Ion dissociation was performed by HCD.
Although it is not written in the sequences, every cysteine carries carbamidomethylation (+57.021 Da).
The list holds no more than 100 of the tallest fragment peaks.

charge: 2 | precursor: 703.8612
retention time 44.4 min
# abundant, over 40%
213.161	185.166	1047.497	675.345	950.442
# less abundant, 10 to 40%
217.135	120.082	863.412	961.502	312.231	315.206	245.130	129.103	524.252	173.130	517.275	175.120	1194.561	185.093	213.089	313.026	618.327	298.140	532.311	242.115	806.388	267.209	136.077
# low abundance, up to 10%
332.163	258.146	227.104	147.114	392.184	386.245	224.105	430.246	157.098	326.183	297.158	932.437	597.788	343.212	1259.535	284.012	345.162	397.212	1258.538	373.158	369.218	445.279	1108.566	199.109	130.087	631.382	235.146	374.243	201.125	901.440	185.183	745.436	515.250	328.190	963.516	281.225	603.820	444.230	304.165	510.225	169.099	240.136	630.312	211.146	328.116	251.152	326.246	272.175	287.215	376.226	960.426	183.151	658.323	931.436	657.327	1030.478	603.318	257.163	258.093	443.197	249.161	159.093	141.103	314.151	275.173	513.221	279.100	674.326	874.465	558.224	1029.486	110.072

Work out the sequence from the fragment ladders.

The precursor is at m/z 703.8612, its charge is 2+, and its neutral mass is 1405.708 Da.

Series: y; read from: C-terminus; start: water plus a proton (19.018):
y1 175.120: +156.102 = R
y3 343.212: +168.092 = possibly A + P
y4 430.246: +87.034 = S
y5 517.275: +87.029 = S
y6 618.327: +101.052 = T
y7 675.345: +57.018 = G
y8 806.388: +131.043 = M
y9 863.412: +57.024 = G
y10 950.442: +87.030 = S
y11 1047.497: +97.055 = P
y12 1194.561: +147.064 = F
Taking the last y ion from MH+ leaves 212.15 = possibly L/I + V

The steps fix (212.15 Da)FPSGMGTSS(168.092 Da)R, where a mass stands for residues that they leave open.

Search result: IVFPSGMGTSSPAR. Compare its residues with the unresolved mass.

- IV: calculated 212.152, observed 212.15
- PA: calculated 168.090, observed 168.092
Its calculated mass is 1405.702 Da, and the precursor gives 1405.708.

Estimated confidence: near certain
Assigned peaks:
immonium F	120.082
int. PA-CO	141.103
int. PS-CO	157.098
int. PA	169.099
y1	175.120
int. PS	185.093
a2	185.166
b2	213.161
int. FP-CO	217.135
int. PSG-H2O	224.105
int. PSG	242.115
int. FP	245.130
int. FPS-H2O	314.151
y3-NH3	326.183
int. FPS	332.163
y3	343.212
int. PSGM	373.158
y4	430.246
y11-H2O²⁺	515.250
y5	517.275
y11²⁺	524.252
y12²⁺	597.788
y6	618.327
y7-NH3	658.323
y7	675.345
y8	806.388
y9	863.412
y10-H2O	932.437
y10	950.442
y11-H2O	1029.486
y11-NH3	1030.478
y11	1047.497
y12	1194.561